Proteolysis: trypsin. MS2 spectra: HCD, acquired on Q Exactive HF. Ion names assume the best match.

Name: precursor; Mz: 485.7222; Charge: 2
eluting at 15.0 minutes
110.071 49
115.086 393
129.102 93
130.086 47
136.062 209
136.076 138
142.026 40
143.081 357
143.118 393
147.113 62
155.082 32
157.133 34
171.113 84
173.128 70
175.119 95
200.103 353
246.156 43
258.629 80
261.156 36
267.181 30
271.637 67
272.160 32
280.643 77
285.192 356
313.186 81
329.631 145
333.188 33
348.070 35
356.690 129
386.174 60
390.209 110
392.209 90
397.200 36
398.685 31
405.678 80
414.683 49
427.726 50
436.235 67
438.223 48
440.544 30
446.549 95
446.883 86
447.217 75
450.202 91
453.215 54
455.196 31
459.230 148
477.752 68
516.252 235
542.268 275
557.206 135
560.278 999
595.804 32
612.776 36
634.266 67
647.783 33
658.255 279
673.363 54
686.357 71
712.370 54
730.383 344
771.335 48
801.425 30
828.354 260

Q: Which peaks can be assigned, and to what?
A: 175.119: y1 +R, 246.156: y2 +A, 333.188: y3 +S, 390.209: y4 +G, 557.206: y5 +S[Phospho], 658.255: y6 +T, 329.631: y6++, 771.335: y7 +I, 386.174: y7++, 828.354: y8 +G, 414.683: y8++, 450.202: y9++ +A, 143.081: b2 +AA, 200.103: b3 +G, 313.186: b4 +I, 459.230: y5-H3PO4, 560.278: y6-H3PO4, 280.643: y6-H3PO4++, 673.363: y7-H3PO4, 730.383: y8-H3PO4, 405.678: y8-H2O++, 801.425: y9-H3PO4, 115.086: a2, 285.192: a4, 143.118: internal GI-CO, 171.113: internal GI, 272.160: internal GIT

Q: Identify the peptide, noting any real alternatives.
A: {"AAGITS[Phospho]GSAR": "99%"}

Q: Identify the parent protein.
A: Large ribosomal subunit protein uL11 (rplK, Q9HWC5), residues 83 to 92.